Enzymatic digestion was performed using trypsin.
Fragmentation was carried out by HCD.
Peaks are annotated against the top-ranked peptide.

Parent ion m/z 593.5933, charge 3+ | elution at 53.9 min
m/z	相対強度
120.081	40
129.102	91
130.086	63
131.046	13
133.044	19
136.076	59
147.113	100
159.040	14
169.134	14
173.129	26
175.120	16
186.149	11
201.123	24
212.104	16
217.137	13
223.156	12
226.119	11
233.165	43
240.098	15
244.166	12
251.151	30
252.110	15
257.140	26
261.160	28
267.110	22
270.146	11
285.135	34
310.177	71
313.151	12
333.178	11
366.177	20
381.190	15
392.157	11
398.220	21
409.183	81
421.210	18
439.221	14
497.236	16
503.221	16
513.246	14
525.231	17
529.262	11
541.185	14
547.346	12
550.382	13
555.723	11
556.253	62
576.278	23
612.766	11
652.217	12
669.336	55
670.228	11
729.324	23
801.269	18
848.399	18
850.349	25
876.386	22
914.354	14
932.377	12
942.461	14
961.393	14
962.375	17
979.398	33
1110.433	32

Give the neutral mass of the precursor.
M = (m/z − 1.00728) × 3 = 1777.758 Da.

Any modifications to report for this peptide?
Yes. Modification list: carbamylation on the N-terminus and carbamidomethylation on C8.

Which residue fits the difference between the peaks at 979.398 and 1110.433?
Taking the difference yields 131.035, in agreement with methionine (M), residue mass 131.040.

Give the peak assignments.
147.113 (y1), 310.177 (y2), 439.221 (y3), 576.278 (y4), 850.349 (y6), 979.398 (y7), 1110.433 (y8), 555.723 (y8++), 503.221 (y11+++), 159.040 (b1), 409.183 (b3), 556.253 (b4), 669.336 (b5), 129.102 (y1-H2O), 130.086 (y1-NH3), 421.210 (y3-H2O), 961.393 (y7-H2O), 962.375 (y7-NH3), 131.046 (a1), 381.190 (a3), 223.156 (int(LH-CO)), 233.165 (int(FL-CO)), 251.151 (int(LH)), 252.110 (int(NH)), 257.140 (int(HF-CO)), 261.160 (int(FL)), 267.110 (int(HE)), 285.135 (int(HF)), 398.220 (int(LHF)), 529.262 (int(HFLM)), 541.185 (int(EC[Carbamidomethyl]NH)), 120.081 (F immonium), 133.044 (C(cam) immonium), 136.076 (Y immonium)

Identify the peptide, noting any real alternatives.
- [Carbamyl]-DLHFLMEC[Carbamidomethyl]NHEYK	99%